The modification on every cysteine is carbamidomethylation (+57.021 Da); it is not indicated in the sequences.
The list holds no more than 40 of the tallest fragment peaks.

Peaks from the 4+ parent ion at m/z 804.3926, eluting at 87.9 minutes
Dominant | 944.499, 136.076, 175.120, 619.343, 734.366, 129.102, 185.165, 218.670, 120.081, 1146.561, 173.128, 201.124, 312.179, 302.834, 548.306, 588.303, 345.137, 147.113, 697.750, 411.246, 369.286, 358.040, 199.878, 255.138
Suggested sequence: IDPNGENDRYPLQSQEIVSDPLDAHVHR
ID confidence: good, 90%
PTMs: none; Formula: C137H212N42O48; Calculated monoisotopic mass: 3213.5439 Da; Cleavages seen: 8 of 27; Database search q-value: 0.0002; Organism: Proteus mirabilis; Precursor neutral mass: 3213.541 Da
Peak labels: 944.499 (y_8) | 136.076 (imm(Y)) | 175.120 (y_1) | 619.343 (y_5) | 734.366 (y_6) | 1146.561 (y_10) | 201.124 (a_2) | 312.179 (y_2) | 548.306 (y_4) | 411.246 (y_3)

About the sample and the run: Species in the dataset: Candida albicans and Proteus mirabilis HI4320. Recorded for this sample: strain: HI4320; medium: KBM cell culture medium; treatment: none (unconditioned medium); time: 5 h. The peptides come from proteins digested with trypsin. Acquisition instrument: Q Exactive HF.